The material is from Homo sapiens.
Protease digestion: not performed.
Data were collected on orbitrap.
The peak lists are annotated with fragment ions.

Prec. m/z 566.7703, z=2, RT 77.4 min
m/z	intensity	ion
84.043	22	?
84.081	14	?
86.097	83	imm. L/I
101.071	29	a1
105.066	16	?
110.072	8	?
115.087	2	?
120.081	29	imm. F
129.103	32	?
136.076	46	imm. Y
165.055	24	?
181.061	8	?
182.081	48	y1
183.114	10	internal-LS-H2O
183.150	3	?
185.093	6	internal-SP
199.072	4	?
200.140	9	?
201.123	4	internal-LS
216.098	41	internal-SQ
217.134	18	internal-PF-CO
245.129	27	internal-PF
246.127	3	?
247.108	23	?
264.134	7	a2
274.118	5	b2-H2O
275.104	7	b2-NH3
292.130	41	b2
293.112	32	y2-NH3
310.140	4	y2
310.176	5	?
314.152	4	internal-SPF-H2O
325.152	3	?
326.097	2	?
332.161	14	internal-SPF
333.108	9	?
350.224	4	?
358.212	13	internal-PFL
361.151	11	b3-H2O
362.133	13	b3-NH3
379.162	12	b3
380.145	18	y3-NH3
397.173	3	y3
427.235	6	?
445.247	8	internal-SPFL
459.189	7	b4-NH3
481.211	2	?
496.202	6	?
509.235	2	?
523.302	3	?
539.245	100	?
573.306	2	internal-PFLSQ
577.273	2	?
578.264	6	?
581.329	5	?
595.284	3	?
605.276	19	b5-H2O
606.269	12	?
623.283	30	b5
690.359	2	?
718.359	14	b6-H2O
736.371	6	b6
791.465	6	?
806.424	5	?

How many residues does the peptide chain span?
A total of 9 residues.

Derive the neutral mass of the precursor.
Evaluating 2 × (m/z − 1.00728) gives 1131.526 Da.

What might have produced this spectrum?
QYSPFLSQY (very high)